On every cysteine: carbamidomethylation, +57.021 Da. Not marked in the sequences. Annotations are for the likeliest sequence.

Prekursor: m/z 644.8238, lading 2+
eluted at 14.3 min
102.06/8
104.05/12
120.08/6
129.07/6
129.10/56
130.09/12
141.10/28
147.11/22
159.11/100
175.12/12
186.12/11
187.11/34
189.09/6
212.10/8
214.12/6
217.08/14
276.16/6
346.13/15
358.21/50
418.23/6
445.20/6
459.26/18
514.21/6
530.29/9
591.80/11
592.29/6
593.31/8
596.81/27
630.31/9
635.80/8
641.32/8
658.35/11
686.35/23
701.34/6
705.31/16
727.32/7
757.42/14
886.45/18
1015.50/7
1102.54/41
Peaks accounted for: 147.11 [y1] | 358.21 [y3] | 459.26 [y4] | 530.29 [y5] | 658.35 [y6] | 757.42 [y7] | 886.45 [y8] | 1015.50 [y9] | 1102.54 [y10] | 187.11 [b2] | 129.10 [y1-H2O] | 130.09 [y1-NH3] | 641.32 [y6-NH3] | 514.21 [b5-H2O] | 159.11 [a2] | 189.09 [int(SE-CO)] | 212.10 [int(PN)] | 217.08 [int(SE)] | 346.13 [int(SEE)] | 445.20 [int(VSEE)] | 102.06 [Imm-E]
Putative peptide: SVSEEVQATPNK (prob. 99%)
Mass error: +1.9 ppm
Explained intensity: 69%
Bonds covered: 9 of 11
From protein: G patch domain-containing protein 8 (GPATCH8, Q9UKJ3)
Taxon: Homo sapiens
Residues whose order the peaks leave open: S1-V2, P10-N11

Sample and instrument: Sample species: Homo sapiens. Sample details: run type: fraction series; strain: Hep3B; material: cells; health: hepatocellular carcinoma; method: Q Exactive, data-dependent LC-MS/MS; fraction: fraction 15. Dissociation method: HCD.